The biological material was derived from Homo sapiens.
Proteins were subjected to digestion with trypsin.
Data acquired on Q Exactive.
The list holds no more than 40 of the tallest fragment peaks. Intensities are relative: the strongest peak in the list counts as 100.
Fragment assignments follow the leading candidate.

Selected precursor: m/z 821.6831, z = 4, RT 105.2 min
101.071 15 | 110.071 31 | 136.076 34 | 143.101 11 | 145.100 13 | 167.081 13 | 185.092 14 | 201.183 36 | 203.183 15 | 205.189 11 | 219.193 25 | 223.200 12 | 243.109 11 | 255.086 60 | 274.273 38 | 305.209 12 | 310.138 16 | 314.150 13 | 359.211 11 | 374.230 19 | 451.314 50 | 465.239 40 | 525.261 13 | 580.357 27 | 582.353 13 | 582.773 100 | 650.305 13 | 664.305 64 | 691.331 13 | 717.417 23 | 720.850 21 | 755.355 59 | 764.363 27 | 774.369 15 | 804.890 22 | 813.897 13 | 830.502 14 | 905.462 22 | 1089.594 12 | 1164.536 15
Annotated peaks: y1 +K(+304.21) = 451.314, y2 +E = 580.357, y3 +H = 717.417, y3 2+ = 359.211, y4 +L = 830.502, y6 +C(+57.02)V = 1089.594, b6 2+ = 525.261, b7 +D = 1164.536, b7 2+ = 582.773, b8 2+ +Y = 664.305, b9 2+ +L = 720.850, b10 2+ +S = 764.363, b11 2+ +V = 813.897, b10-H2O 2+ = 755.355, b11-H2O 2+ = 804.890, internal NQ = 243.109, immonium Q = 101.071, immonium H = 110.071, immonium Y = 136.076, whole tag = 305.209
Peptide candidates:
#1 (+304.21)-RMPC(+57.02)AEDYLSVVLNQLC(+57.02)VLHEK(+304.21) selected as M+1 [likely]
#2 (+304.21)-RMPC(+57.02)AEDYLSVVLN(+0.98)QLC(+57.02)VLHEK(+304.21) [unlikely]
#3 (+304.21)-RMPC(+57.02)AEDYLSVVLNQ(+0.98)LC(+57.02)VLHEK(+304.21) [unlikely]
Either deamidation, or the instrument picked a heavier isotope.
Protein's organism: Homo sapiens
Observed mass: 3282.703 Da (M+1 peak)